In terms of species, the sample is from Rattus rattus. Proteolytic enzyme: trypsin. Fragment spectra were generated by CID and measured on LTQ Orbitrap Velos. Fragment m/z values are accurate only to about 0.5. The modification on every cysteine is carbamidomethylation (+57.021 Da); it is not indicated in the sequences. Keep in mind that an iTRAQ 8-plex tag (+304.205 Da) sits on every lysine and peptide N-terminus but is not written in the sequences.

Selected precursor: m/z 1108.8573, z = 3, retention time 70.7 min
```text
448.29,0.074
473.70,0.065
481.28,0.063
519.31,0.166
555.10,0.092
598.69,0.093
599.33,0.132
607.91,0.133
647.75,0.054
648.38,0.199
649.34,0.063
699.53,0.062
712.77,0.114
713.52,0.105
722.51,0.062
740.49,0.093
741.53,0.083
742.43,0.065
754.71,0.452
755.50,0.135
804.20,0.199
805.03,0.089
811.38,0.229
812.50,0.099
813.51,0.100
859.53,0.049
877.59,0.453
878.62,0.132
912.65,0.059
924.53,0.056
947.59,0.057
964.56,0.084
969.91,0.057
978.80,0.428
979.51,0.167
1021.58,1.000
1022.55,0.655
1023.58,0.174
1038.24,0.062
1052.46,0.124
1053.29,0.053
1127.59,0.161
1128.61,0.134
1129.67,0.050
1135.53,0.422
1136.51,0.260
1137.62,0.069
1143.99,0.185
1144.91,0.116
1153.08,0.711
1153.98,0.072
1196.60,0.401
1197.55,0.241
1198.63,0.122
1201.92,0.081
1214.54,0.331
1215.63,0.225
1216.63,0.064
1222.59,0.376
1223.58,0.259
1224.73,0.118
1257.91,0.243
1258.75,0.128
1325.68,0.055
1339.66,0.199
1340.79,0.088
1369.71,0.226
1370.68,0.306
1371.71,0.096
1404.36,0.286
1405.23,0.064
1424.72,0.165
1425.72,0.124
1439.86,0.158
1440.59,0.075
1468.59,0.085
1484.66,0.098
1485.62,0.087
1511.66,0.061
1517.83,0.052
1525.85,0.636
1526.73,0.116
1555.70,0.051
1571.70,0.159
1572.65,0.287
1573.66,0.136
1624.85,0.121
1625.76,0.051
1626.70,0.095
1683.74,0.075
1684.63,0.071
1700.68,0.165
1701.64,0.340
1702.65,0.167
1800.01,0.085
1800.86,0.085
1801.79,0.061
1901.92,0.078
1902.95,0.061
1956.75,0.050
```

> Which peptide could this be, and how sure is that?
GFSGSHSYSPITVESDFSNPLYEAGDTR
Assignment confidence: firm

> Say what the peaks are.
448.29  y4
481.28  a2
519.31  y5
607.91  b9++
648.38  y6
649.34  y6 isotope
722.51  b5-H2O
740.49  b5
811.38  y7
812.50  y7 isotope
859.53  b6-H2O
877.59  b14++ or b6
924.53  y8
964.56  b7
978.80  b16++
1021.58  y9
1022.55  y9 isotope
1052.46  b17++
1127.59  b8
1128.61  b8 isotope
1135.53  y10
1136.51  y10 isotope
1196.60  b9-H2O
1197.55  b9-H2O isotope
1214.54  b9
1215.63  b9 isotope
1222.59  y11
1223.58  y11 isotope
1257.91  b21++
1369.71  y12
1424.72  b11
1425.72  b11 isotope
1484.66  y13
1485.62  y13 isotope
1525.85  b12
1526.73  b12 isotope
1571.70  y14
1624.85  b13
1625.76  b13 isotope
1683.74  y15-NH3
1684.63  y15-NH3 isotope
1700.68  y15
1800.01  y16
1800.86  y16 isotope

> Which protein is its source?
Seizure 6-like protein 2 (Sez6l2, A6I9J3, Rattus norvegicus), residues 890 to 917.

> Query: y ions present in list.
y4, y5, y6, y7, y8, y9, y10, y11, y12, y13, y14, y15 and y16.